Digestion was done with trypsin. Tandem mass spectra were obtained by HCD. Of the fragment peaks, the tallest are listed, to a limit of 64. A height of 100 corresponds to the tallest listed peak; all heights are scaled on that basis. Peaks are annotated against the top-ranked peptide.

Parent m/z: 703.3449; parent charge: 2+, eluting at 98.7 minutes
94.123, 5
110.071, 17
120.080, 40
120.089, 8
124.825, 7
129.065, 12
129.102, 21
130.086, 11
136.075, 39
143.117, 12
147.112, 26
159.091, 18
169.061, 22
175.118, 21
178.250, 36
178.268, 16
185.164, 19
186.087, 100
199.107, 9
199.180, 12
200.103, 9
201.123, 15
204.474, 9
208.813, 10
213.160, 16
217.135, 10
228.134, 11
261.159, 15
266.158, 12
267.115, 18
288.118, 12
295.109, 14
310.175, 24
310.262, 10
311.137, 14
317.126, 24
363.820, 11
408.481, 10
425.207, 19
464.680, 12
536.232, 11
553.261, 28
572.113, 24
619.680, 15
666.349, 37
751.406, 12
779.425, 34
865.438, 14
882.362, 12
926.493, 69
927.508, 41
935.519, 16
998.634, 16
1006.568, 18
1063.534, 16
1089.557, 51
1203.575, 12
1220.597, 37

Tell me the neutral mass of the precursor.
1404.675 Da. Working: subtract the proton mass 1.00728 from the m/z, then multiply by 2.

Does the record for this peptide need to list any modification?
The answer is no.

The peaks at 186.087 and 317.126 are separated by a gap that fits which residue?
The difference is 131.039, which corresponds to methionine (M), residue mass 131.040.

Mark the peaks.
{"y1 +K": 147.112, "y2 +Y": 310.175, "y3 +D": 425.207, "y4 +Q": 553.261, "y5 +L": 666.349, "y6 +I": 779.425, "y7 +F": 926.493, "y8 +Y": 1089.557, "y9 +M": 1220.597, "b2 +GQ": 186.087, "b3 +M": 317.126, "y1-H2O": 129.102, "y1-NH3": 130.086, "y4-NH3": 536.232, "y9-NH3": 1203.575, "b2-NH3": 169.061, "internal FI": 261.159, "internal MY-CO": 267.115, "internal MY": 295.109, "internal YF": 311.137, "imm F": 120.080, "imm Y": 136.075}

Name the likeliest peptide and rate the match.
GQMYFILQDYK
Certainty: 99%

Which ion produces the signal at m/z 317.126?
The annotation at m/z 317.126 is b3, which stands for the first 3 residues (GQM), charge 1+.